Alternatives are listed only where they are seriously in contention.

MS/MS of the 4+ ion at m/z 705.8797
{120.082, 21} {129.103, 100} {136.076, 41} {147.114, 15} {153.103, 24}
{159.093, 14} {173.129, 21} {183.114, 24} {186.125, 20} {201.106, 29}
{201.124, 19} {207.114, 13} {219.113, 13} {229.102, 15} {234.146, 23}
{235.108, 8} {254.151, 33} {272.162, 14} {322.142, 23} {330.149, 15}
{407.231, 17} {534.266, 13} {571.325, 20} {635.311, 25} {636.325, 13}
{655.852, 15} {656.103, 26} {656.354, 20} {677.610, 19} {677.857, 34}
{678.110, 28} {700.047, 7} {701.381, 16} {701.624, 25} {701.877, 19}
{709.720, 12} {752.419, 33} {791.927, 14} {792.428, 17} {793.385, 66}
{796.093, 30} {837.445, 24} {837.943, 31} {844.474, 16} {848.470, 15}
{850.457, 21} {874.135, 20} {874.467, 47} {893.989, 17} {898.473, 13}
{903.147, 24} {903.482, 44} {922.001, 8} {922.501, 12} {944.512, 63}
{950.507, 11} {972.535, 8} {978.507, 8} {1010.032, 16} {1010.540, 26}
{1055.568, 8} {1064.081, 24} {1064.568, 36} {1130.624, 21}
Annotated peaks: 147.114 (y1 +K) | 234.146 (y2 +S) | 534.266 (y4 +WN) | 635.311 (y5 +T) | 793.385 (y7 +SA) | 978.507 (y9 +GK) | 1064.081 (y19^2) | 709.720 (y19^3) | 752.419 (y20^3 +K) | 796.093 (y21^3 +M) | 850.457 (y22^3 +Y) | 874.135 (y23^3 +A) | 655.852 (y23^4) | 903.147 (y24^3 +S) | 677.610 (y24^4) | 201.124 (b2 +IS) | 272.162 (b3 +A) | 791.927 (b14^2) | 848.470 (b15^2 +L) | 922.001 (b16^2 +F) | 950.507 (b17^2 +G) | 129.103 (y1-H2O) | 903.482 (y8-H2O) | 1055.568 (y19-NH3^2) | 183.114 (b2-H2O) | 254.151 (b3-H2O) | 173.129 (a2) | 701.381 (precursor-H2O^4) | 701.624 (precursor-NH3^4) | 186.125 (int. GK) | 207.114 (int. AY-CO) | 235.108 (int. AY) | 322.142 (int. SAY) | 120.082 (imm F) | 136.076 (imm Y) | 159.093 (imm W) | 656.103 (y23^4 isotope) | 656.354 (y23^4 2nd isotope) | 677.857 (y24^4 isotope) | 678.110 (y24^4 2nd isotope) | 701.877 (precursor-NH3^4 isotope) | 792.428 (b14^2 isotope) | 874.467 (y23^3 isotope) | 922.501 (b16^2 isotope)
ID: ISAYMKSSQFLRGLLFGKSATWNSK
Conf.: confident
Calculated monoisotopic mass: 2819.4793 Da; Explained intensity: 71%; From protein: Glutathione S-transferase Mu 5 (GSTM5, P46439); Organism: Homo sapiens; Measured neutral mass: 2819.490 Da; Order not shown by the fragments: S7-L14, S19-A20, W22-N23

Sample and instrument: Sampled organism(s): Homo sapiens. The protein sample was treated with trypsin for digestion. The method of fragmentation was HCD.